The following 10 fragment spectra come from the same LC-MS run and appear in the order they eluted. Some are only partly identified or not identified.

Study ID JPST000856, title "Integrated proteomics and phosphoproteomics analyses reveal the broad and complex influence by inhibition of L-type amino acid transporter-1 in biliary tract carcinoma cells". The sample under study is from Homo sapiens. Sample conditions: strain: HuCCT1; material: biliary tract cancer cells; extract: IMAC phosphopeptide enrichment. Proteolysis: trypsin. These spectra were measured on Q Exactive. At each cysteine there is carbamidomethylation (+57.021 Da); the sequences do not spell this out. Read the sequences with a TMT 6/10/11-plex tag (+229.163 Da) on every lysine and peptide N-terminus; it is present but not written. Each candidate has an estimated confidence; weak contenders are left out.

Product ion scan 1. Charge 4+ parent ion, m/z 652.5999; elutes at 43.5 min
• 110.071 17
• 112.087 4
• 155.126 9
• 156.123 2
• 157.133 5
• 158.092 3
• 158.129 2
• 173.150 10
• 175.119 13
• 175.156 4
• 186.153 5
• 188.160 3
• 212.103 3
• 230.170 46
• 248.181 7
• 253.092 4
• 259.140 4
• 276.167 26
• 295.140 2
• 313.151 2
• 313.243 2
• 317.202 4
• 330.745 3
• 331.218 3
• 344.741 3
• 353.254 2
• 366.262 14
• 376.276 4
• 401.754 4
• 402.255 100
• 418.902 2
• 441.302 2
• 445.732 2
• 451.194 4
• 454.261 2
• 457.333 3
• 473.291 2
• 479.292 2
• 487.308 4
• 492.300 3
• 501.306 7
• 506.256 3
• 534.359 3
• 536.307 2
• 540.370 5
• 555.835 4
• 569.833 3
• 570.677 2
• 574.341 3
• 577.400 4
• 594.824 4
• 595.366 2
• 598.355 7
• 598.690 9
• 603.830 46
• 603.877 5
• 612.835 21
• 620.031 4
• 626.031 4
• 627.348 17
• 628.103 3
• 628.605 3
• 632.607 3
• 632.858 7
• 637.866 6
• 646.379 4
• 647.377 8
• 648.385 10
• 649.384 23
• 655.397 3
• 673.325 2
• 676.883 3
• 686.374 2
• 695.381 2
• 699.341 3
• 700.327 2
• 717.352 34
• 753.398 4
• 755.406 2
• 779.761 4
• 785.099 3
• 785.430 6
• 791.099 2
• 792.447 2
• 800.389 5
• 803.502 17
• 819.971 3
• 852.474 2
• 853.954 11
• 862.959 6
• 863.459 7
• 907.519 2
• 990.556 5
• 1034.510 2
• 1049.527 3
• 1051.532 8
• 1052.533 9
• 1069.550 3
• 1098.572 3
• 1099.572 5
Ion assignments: 110.071: H immonium, 112.087: R-NH3 immonium, 158.092: y1-NH3, 175.119: y1, 230.170: intact tag, 259.140: y2-NH3, 276.167: y2, 295.140: PNT-H2O internal, 313.151: PNT internal, 331.218: b1, 344.741: b2^2, 402.255: b3^2, 451.194: DPTH internal, 492.300: b5-H2O^2, 501.306: b5^2, 506.256: y4, 569.833: b6^2, 570.677: b9^3, 627.348: b7^2, 628.103: parent-H3PO4^4, 676.883: b8^2, 686.374: y10-H3PO4^2, 699.341: y6-H2O, 700.327: y6-NH3, 717.352: y6, 800.389: y7-H3PO4, 803.502: b3, 853.954: y13-H3PO4^2, 907.519: PTHDVK internal
Peptide matches:
1) TKDPTHDVKT[+79.9663]PNTETR 99%
Source protein: Cytoskeleton-associated protein 2 (CKAP2, Q8WWK9)

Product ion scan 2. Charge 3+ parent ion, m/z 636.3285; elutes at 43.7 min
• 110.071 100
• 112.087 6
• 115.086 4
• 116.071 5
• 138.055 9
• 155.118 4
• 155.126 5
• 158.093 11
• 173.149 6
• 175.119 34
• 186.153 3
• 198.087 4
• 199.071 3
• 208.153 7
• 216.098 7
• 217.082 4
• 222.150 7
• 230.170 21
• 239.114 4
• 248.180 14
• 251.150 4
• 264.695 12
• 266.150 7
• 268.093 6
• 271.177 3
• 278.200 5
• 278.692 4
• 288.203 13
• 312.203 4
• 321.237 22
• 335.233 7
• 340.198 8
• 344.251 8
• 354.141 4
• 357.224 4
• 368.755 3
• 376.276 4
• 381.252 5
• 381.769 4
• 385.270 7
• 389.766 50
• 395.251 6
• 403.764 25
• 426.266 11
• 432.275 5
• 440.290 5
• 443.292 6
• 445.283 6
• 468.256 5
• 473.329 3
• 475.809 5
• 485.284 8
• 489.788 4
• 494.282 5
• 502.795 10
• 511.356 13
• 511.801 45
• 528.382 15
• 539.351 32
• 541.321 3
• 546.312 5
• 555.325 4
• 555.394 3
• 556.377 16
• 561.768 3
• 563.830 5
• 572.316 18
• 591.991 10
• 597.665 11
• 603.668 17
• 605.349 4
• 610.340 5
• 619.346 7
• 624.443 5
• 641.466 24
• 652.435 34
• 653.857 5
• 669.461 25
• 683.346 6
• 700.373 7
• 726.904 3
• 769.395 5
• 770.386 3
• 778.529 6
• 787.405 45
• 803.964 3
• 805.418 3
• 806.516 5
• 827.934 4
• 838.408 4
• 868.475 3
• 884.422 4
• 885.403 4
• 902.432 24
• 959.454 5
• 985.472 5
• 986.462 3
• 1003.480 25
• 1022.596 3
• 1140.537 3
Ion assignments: 110.071: H immonium, 112.087: R-NH3 immonium, 158.093: y1-NH3, 175.119: y1, 198.087: SQ-H2O internal, 199.071: TD-H2O internal, 216.098: SQ internal, 217.082: TD internal, 222.150: b2^2, 230.170: intact tag, 239.114: HT internal, 251.150: LH internal, 271.177: y2-NH3, 278.692: b3^2, 288.203: y2, 335.233: b4^2, 354.141: HTD internal, 357.224: y3-H3PO4, 395.251: b5-NH3^2, 403.764: b5^2, 426.266: b2-NH3, 443.292: b2, 445.283: b6-H2O^2, 485.284: y4-H3PO4, 502.795: b7-H2O^2, 511.801: b7^2, 528.382: a3, 539.351: b3-NH3, 546.312: b8-H2O^2, 556.377: b3, 572.316: y5-H3PO4, 603.668: parent-H3PO4^3, 610.340: b9-H2O^2, 619.346: b9^2, 641.466: a4, 652.435: b4-NH3, 653.857: b10-H2O^2, 669.461: b4, 700.373: y6-H3PO4, 778.529: a5, 787.405: y7-H3PO4, 806.516: b5, 902.432: y8-H3PO4, 1003.480: y9-H3PO4, 1022.596: b7, 1140.537: y10-H3PO4
Peptide matches:
1) RGILHTDSQSQS[+79.9663]LR 85%
2) RGILHTDSQS[+79.9663]QSLR 15%
Source protein: Tyrosine-protein phosphatase non-receptor type 14 (PTPN14, Q15678)

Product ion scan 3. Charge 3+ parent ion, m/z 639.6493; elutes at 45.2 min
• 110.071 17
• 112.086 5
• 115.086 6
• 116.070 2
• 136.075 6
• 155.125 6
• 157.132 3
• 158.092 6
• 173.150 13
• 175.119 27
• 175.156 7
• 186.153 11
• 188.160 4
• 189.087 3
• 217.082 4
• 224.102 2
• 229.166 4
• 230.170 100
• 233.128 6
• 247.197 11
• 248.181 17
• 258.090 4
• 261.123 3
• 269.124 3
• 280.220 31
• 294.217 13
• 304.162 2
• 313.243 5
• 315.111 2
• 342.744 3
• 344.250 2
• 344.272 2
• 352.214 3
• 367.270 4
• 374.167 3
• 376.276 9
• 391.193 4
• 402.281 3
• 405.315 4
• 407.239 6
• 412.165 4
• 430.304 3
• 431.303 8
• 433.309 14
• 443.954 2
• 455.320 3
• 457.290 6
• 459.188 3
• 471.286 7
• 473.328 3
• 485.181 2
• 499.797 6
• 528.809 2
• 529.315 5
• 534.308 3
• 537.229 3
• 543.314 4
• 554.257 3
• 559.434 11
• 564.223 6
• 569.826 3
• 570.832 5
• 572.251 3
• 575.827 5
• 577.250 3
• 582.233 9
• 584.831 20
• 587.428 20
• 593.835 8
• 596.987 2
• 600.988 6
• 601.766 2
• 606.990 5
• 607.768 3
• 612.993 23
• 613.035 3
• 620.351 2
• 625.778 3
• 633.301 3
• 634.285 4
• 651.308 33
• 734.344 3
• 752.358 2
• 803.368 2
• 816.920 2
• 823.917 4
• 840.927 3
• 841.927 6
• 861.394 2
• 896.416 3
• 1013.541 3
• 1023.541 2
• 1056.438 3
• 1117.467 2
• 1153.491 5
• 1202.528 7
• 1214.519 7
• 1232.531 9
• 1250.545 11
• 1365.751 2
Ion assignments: 112.086: R-NH3 immonium, 136.075: Y immonium, 158.092: y1-NH3, 175.119: y1, 230.170: intact tag, 294.217: b1^2, 304.162: y2, 315.111: PCG internal, 342.744: b2^2, 374.167: y3-NH3, 391.193: y3, 412.165: PPCG internal, 471.286: b4^2, 499.797: b5^2, 534.308: b6-H3PO4^2, 537.229: y4-NH3, 554.257: y4, 559.434: a1, 584.831: b7-H3PO4^2, 587.428: b1, 606.990: parent-H3PO4^3, 633.301: y5-H2O, 634.285: y5-NH3, 651.308: y5, 734.344: y6-H2O, 752.358: y6, 1232.531: y11-H3PO4
Peptide matches:
1) KPPCGS[+79.9663]TPYSER 65%
2) KPPCGST[+79.9663]PYSER 30%
Source protein: Zinc finger protein 185 (ZNF185, O15231)

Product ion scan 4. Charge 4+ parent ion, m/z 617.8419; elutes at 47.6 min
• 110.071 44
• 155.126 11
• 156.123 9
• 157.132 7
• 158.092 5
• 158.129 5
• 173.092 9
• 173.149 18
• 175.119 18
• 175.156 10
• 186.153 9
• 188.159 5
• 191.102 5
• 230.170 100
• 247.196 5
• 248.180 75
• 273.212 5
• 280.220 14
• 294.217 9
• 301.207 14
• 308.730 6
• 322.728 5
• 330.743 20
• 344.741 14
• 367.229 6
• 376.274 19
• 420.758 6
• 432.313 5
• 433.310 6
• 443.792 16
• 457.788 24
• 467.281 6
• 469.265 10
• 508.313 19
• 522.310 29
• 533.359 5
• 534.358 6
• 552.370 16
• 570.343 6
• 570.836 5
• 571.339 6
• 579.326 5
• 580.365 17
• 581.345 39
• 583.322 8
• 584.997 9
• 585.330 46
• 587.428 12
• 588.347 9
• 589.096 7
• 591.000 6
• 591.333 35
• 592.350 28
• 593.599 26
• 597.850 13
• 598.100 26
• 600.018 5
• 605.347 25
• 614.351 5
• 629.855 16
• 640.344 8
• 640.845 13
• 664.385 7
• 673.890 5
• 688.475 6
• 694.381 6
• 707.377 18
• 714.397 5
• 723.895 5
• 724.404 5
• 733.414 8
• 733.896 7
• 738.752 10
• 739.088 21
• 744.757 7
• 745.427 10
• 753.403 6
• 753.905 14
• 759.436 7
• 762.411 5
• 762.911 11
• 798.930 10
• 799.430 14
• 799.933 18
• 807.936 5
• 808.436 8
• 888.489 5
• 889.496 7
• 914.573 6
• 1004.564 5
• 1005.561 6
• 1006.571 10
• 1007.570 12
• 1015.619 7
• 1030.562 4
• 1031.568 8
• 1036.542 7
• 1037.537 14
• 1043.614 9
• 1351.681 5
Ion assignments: 230.170: intact tag, 294.217: b1^2, 344.741: b2^2, 376.274: y1, 457.788: b4^2, 522.310: b5^2, 570.836: b6^2, 571.339: b6^2 isotope, 581.345: y6^2, 587.428: b1, 592.350: y3, 605.347: b7-H3PO4^2, 664.385: y8-H3PO4^2, 688.475: b2, 707.377: y4, 914.573: b4, 1015.619: a5, 1043.614: b5
Peptide matches:
1) KTPEEPS[+79.9663]PKDSEK 99%
Source protein: GDP-fucose transporter 1 (SLC35C1, Q96A29)

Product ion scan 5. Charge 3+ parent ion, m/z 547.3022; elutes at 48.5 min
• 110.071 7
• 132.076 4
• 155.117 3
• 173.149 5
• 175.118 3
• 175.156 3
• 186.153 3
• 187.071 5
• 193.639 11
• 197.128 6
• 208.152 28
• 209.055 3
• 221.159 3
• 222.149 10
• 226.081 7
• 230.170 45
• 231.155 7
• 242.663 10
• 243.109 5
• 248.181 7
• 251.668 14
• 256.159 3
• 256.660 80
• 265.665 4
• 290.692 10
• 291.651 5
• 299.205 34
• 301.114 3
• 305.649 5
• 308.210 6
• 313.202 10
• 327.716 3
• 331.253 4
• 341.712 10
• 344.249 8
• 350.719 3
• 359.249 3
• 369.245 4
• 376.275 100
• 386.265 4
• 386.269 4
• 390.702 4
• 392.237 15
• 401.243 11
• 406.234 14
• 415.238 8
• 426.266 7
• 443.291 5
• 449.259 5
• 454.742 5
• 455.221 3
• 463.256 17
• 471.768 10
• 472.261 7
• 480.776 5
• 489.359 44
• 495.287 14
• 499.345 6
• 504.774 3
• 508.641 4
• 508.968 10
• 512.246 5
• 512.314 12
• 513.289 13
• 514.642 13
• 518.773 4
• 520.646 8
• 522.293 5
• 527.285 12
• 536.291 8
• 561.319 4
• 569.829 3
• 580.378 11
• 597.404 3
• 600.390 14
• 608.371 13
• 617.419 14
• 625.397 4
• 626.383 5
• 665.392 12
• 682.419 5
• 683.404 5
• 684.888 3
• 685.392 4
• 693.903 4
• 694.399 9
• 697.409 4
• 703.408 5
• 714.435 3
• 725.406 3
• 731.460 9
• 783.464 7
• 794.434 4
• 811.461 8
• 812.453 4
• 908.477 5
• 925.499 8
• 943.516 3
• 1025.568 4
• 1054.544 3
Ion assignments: 187.071: GE internal, 193.639: b1^2, 222.149: b2^2, 230.170: intact tag, 243.109: NQ internal, 256.660: b3-H3PO4^2, 301.114: GEN internal, 305.649: b3^2, 313.202: b4-H3PO4^2, 341.712: b5-H3PO4^2, 359.249: y1-NH3, 376.275: y1, 386.269: b1, 390.702: b5^2, 406.234: b6-H3PO4^2, 426.266: b2-NH3, 443.291: b2, 455.221: b6^2, 463.256: b7-H3PO4^2, 489.359: y2, 512.246: b7^2, 512.314: b3-H3PO4, 514.642: parent-H3PO4^3, 527.285: b8-H3PO4^2, 600.390: y3-NH3, 617.419: y3, 625.397: b4-H3PO4, 682.419: b5-H3PO4, 714.435: y4-NH3, 731.460: y4, 811.461: b6-H3PO4, 925.499: b7-H3PO4
Peptide matches:
1) RGS[+79.9663]IGENQIK 99%
Source protein: Isoform 4 of Caldesmon (CALD1, Q05682-4)

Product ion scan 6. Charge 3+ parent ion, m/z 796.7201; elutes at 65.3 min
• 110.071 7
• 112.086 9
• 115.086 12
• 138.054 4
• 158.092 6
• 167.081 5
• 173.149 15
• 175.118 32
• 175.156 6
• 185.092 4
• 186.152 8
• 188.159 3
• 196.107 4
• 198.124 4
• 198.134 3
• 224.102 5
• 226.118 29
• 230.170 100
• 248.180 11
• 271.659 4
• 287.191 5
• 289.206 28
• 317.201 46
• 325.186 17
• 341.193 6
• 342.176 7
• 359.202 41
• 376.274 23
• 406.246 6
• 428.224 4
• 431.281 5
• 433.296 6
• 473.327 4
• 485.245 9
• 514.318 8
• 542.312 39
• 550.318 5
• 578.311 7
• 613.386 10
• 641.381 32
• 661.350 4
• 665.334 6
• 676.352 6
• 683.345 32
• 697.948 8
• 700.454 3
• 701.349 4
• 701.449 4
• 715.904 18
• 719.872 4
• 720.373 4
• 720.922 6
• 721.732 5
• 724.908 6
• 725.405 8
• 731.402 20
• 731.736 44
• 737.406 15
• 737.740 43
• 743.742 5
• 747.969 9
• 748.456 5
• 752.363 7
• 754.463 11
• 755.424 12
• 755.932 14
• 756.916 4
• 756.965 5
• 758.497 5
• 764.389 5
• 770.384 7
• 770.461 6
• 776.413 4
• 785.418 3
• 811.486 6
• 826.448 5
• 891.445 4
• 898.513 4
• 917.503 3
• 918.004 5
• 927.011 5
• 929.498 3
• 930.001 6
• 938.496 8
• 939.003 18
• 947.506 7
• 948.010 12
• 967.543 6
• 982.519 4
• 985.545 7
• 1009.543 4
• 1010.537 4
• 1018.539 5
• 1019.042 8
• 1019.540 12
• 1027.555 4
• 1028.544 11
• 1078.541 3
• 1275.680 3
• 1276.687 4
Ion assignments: 112.086: R-NH3 immonium, 158.092: y1-NH3, 175.118: y1, 230.170: intact tag, 289.206: a1, 317.201: b1, 325.186: PQV internal, 341.193: y3-H2O, 342.176: y3-NH3, 359.202: y3, 428.224: y4-H3PO4, 485.245: y5-H3PO4, 514.318: a3, 542.312: b3, 613.386: a4, 641.381: b4, 683.345: y7-H3PO4, 720.922: b12^2, 754.463: b5, 755.424: b13-H3PO4^2, 755.932: b13-H3PO4^2 isotope, 811.486: b6, 898.513: b7, 967.543: b8-H2O, 985.545: b8
Peptide matches:
1) SPQVLGSSLSVRS[+79.9663]PTGS[+79.9663]PSR 75%
2) SPQVLGSSLS[+79.9663]VRSPTGS[+79.9663]PSR 15%
Source protein: B-cell CLL/lymphoma 9-like protein (BCL9L, Q86UU0)

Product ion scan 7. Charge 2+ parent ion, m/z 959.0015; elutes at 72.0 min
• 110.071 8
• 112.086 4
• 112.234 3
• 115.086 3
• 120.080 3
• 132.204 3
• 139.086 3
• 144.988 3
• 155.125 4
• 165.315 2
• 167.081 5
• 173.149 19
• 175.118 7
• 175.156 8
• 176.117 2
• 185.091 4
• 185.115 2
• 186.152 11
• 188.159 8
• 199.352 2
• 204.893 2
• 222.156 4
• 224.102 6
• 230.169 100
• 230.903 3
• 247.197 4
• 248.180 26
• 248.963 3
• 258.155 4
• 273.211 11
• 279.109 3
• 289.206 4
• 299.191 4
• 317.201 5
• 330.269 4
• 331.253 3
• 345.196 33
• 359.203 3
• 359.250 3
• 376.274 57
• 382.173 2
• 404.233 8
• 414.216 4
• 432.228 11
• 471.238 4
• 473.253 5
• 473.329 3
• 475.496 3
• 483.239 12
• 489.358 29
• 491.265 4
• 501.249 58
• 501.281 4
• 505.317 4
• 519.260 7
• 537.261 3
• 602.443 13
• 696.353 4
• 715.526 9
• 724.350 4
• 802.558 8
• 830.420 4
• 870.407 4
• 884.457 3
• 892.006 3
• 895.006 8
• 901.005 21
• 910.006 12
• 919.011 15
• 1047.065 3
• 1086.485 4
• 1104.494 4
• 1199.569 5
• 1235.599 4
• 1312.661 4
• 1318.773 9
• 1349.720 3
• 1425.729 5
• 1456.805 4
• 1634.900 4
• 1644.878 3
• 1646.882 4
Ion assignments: 230.169: intact tag, 317.201: a1, 345.196: b1, 359.250: y1-NH3, 376.274: y1, 404.233: a2, 414.216: b2-H2O, 432.228: b2, 489.358: y2, 501.249: b3-H3PO4, 602.443: y3, 715.526: y4, 802.558: y5, 910.006: parent-H3PO4^2, 1104.494: b10-H3PO4, 1318.773: y11
Peptide matches:
1) DSS[+79.9663]PGSSSTSLLIK 60%
2) DSSPGSS[+79.9663]STSLLIK 15%
3) DSSPGS[+79.9663]SSTSLLIK 10%
4) DSSPGSSS[+79.9663]TSLLIK 5%
Source protein: M-phase phosphoprotein 9 (MPHOSPH9, Q99550)

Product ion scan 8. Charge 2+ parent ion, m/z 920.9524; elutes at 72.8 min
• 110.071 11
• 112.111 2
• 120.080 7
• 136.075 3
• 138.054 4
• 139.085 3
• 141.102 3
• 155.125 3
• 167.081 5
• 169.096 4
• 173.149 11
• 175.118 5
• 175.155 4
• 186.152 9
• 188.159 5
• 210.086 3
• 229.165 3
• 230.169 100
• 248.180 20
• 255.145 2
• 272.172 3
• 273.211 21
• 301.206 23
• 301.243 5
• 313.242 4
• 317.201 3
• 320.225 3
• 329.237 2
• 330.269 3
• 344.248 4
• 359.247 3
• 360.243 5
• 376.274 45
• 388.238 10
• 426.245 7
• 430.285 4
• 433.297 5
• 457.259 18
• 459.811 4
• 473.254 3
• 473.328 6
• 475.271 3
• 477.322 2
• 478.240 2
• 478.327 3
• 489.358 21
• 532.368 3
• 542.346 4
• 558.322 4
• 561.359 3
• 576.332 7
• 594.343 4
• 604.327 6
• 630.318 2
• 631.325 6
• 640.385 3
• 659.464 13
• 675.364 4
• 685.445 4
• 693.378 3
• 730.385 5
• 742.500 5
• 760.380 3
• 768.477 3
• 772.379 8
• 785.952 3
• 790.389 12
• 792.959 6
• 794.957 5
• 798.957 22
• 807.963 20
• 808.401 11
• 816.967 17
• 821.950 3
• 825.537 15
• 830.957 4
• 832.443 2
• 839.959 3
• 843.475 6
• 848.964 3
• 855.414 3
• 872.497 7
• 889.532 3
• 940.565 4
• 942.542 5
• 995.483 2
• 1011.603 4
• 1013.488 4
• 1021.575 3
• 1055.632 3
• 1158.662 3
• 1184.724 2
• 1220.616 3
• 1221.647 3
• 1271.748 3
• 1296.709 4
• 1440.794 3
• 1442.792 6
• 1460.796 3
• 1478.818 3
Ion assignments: 120.080: F immonium, 230.169: intact tag, 273.211: a1, 301.206: b1, 359.247: y1-NH3, 360.243: a2, 376.274: y1, 388.238: b2, 457.259: b3-H3PO4, 489.358: y2, 604.327: b4-H3PO4, 659.464: y4, 675.364: b5-H3PO4, 742.500: y5-CH4SO, 790.389: b6-H3PO4, 889.532: y6-CH4SO
Peptide matches:
1) ASS[+79.9663]FADM[+15.9949]M[+15.9949]GILK 99%
Source protein: Mitochondrial fission regulator 1-like (MTFR1L, Q9H019)

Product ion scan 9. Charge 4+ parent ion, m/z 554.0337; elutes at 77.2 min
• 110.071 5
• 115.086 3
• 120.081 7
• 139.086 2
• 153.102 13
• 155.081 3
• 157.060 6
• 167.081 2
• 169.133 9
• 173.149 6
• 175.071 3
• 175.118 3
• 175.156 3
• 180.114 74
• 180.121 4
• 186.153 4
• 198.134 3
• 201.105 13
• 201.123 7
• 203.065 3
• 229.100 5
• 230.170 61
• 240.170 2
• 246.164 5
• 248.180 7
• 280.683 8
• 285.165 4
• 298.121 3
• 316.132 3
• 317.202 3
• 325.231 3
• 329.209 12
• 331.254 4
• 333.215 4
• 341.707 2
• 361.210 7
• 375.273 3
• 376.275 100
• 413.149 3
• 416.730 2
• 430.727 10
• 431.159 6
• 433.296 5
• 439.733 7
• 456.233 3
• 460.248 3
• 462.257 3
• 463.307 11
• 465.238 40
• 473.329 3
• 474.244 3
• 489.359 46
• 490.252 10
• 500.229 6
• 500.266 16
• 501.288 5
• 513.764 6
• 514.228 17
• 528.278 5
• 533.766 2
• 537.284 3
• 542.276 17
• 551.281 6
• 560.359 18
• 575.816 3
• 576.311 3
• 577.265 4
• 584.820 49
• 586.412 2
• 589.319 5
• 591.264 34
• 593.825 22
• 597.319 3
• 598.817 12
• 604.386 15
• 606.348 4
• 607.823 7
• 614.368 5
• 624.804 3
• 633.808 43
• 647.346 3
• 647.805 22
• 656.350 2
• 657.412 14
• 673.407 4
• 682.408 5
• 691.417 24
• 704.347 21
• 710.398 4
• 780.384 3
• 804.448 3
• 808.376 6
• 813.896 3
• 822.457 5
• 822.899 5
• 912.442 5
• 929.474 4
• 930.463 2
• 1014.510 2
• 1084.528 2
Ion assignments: 155.081: PG internal, 175.071: SD-CO internal, 201.105: PM-CO internal, 203.065: SD internal, 229.100: PM internal, 230.170: intact tag, 298.121: PMS-H2O internal, 316.132: PMS internal, 333.215: a1, 361.210: b1, 376.275: y1, 430.727: b5^2, 431.159: PMSD internal, 462.257: a2, 465.238: b6-H3PO4^2, 489.359: y2, 490.252: b2, 513.764: b7-H3PO4^2, 514.228: b6^2, 589.319: b3, 591.264: b8^2, 598.817: b9-H3PO4^2, 604.386: y3, 647.346: b10-H3PO4^2, 647.805: b9^2, 673.407: y4-H2O, 691.417: y4, 704.347: b4, 804.448: y5-H2O, 813.896: b13-H3PO4^2, 822.457: y5, 929.474: b6-H3PO4
Peptide matches:
1) MEVDRS[+79.9663]PGLPMSDLK 99%
Source protein: Myosin phosphatase Rho-interacting protein (MPRIP, Q6WCQ1)

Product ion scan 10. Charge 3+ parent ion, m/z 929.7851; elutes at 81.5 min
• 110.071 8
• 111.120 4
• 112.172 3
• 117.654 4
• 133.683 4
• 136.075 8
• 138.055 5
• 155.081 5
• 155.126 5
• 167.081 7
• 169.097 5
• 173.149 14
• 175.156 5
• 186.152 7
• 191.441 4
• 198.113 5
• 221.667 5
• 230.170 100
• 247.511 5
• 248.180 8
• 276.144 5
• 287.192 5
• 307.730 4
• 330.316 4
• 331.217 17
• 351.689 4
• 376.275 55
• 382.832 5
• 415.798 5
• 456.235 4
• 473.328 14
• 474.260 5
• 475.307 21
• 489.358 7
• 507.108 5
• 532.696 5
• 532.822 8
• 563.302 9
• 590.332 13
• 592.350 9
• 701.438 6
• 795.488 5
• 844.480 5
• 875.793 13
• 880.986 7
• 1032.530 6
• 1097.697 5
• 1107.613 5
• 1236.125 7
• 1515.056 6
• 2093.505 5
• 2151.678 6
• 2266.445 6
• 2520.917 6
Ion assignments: 136.075: Y immonium, 230.170: intact tag, 331.217: b1, 376.275: y1, 475.307: y4^2, 532.822: y5^2, 563.302: b3-H3PO4, 590.332: y6^2, 592.350: y3
Peptide matches:
1) TYS[+79.9663]M[+15.9949]ICLAIDDDDKTDK 90%
Source protein: Rhophilin-2 (RHPN2, Q8IUC4)